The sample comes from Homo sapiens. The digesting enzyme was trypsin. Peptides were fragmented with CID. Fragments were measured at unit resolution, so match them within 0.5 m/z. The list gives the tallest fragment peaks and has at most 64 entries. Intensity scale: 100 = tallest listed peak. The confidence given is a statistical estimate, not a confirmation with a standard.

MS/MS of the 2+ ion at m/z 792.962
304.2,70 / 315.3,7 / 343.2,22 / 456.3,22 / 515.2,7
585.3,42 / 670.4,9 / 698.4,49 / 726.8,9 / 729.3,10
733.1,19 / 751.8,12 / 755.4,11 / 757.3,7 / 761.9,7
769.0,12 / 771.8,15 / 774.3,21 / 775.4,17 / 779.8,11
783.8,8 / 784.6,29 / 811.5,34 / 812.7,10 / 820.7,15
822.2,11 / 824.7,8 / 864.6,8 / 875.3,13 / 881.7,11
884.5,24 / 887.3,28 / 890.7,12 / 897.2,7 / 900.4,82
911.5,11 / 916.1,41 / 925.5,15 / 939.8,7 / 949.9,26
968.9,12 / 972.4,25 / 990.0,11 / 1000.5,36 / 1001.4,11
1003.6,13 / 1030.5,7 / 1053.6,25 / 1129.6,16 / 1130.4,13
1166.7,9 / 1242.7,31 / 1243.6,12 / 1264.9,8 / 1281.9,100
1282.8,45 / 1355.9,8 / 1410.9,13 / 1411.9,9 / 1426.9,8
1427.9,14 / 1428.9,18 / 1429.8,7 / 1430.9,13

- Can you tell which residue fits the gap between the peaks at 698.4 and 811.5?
  The two peaks differ by 113.1; this matches leucine or isoleucine (L/I), residue mass 113.1.

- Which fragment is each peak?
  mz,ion
304.2,y2 +ER
774.3,y6
887.3,y7 +L
1000.5,y8 +L
1129.6,y9 +E
1242.7,y10 +L
343.2,b1 +(tmt)-L
456.3,b2 +L
585.3,b3 +E
698.4,b4 +L
811.5,b5 +L
925.5,b6 +N
1053.6,b7 +Q
1166.7,b8 +L
1281.9,b9 +D
1410.9,b10 +E
515.2,y4-NH3
757.3,y6-NH3
1264.9,b9-NH3
315.3,a1
670.4,a4
783.8,parent-H2O^2+
1001.4,y8 iso1
1243.6,y10 iso1
1282.8,b9 iso1
1411.9,b10 iso1

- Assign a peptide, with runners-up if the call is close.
    (tmt)-LLELLNQLDER | firm, 99%

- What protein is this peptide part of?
  Hepatocyte growth factor-regulated tyrosine kinase substrate (HGS, O14964), residues 453 to 463.

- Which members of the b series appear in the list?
  b1, b2, b3, b4, b5, b6, b7, b8, b9 and b10.

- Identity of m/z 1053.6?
  Assignment for m/z 1053.6: b7, i.e. the first 7 residues (LLELLNQ), charge 1+.